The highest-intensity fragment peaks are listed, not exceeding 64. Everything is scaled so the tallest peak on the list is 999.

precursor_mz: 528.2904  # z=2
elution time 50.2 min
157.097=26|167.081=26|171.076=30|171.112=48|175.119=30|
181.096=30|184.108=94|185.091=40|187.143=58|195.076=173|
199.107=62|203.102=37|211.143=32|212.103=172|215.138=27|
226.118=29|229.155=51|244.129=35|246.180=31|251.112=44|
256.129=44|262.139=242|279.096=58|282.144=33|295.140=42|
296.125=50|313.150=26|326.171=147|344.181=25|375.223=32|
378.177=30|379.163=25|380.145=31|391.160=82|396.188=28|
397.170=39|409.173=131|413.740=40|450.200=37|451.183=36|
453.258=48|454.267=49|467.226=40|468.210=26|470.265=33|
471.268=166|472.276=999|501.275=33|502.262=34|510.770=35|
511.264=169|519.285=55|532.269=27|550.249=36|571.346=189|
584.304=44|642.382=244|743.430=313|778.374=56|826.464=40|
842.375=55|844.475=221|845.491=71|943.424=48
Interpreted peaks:
- 262.14: y2
- 375.22: y3
- 472.28: y4
- 571.35: y5
- 642.38: y6
- 743.43: y7
- 844.48: y8
- 471.27: y9 2+
- 212.10: b2
- 313.15: b3
- 584.30: b6
- 244.13: y2-H2O
- 454.27: y4-H2O
- 826.46: y8-H2O
- 413.74: y8-H2O 2+
- 195.08: b2-NH3
- 295.14: b3-H2O
- 296.13: b3-NH3
- 396.19: b4-H2O
- 397.17: b4-NH3
- 467.23: b5-H2O
- 468.21: b5-NH3
- 184.11: a2
- 519.29: parent-H2O 2+
- 171.11: internal AV
- 181.10: internal PT-H2O
- 185.09: internal TT-H2O
- 199.11: internal PT
- 203.10: internal TT
- 211.14: internal PI
- 326.17: internal PID
Call: NPTTAVPIDK (99%)
Formula: C46H78N12O16 | Monoisotopic mass: 1054.5659 Da | Error: +0.4 ppm | Intensity explained: 71% | Cleavages seen: 8 of 9 | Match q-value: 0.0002 | From protein: Hydrogenase small subunit (mbhS1, O66894) | Residues: 169-178 | Species: Aquifex aeolicus | Measured neutral mass: 1054.566 Da | Cleavage: one end was not made by the enzyme

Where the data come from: The biological source of the sample is Aquifex aeolicus. Enzyme used for proteolysis: trypsin. MS2 spectra: HCD, acquired on Q Exactive.